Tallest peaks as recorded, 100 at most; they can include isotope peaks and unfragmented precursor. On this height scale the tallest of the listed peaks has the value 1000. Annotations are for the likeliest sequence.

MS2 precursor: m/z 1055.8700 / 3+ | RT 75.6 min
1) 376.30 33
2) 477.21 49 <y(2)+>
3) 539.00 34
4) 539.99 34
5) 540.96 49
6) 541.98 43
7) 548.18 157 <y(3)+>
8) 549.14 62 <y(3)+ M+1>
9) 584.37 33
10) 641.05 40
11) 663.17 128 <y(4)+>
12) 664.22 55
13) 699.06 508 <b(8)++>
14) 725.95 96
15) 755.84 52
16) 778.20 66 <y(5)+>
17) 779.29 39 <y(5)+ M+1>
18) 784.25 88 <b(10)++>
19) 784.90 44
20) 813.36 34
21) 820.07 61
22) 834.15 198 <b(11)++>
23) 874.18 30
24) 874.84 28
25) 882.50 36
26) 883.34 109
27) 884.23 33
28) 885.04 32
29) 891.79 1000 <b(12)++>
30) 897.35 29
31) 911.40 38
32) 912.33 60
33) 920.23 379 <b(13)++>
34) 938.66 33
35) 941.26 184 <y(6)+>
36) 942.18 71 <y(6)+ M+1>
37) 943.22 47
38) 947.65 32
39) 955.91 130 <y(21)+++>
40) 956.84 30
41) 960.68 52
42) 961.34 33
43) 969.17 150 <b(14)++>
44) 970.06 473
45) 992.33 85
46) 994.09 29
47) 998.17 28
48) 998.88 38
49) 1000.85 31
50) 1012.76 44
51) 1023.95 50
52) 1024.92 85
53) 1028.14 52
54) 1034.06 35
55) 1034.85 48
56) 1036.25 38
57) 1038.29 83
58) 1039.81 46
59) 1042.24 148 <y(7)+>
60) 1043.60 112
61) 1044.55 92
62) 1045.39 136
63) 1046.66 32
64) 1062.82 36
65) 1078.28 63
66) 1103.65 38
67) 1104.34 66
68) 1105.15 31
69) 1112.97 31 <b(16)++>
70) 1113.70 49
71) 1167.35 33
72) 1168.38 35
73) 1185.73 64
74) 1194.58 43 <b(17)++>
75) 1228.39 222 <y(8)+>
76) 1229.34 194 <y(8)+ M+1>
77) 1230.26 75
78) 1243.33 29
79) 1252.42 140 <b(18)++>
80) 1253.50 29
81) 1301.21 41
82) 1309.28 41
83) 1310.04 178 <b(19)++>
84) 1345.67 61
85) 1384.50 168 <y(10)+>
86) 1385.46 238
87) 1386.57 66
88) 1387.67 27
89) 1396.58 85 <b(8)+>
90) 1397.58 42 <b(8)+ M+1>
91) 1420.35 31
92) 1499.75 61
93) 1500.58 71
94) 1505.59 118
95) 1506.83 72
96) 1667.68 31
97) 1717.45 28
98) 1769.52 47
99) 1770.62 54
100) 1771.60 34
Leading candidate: (+229.16)-AFK(+229.16)QYANDNGVDGVWTYDDATK(+229.16) (0.99)
Elemental formula: C134[13C]12H216N31[15N]3O44; Monoisotopic mass: 3164.6023 Da; Precursor mass error: -4.5 ppm; Explained intensity: 51%; Backbone bonds with an ion: 13 of 21; Protein: Immunoglobulin G-binding protein G (spg, P06654); Organism: Streptococcus sp.; Neutral mass: 3164.588 Da

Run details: Taxon: Homo sapiens. Recorded for this sample: strain: WM3918; material: melanoma cells; genotype: CRKL overexpression; extract: anti-V5 immunoprecipitation; multiplexed groups: V5-tagged CRKL bait (6 replicates) and untagged CRKL control (5 replicates). enzyme=trypsin. Mass spectrometer Orbitrap Fusion Lumos, fragmentation CID. Fragments were measured at unit resolution, so match them within 0.5 m/z.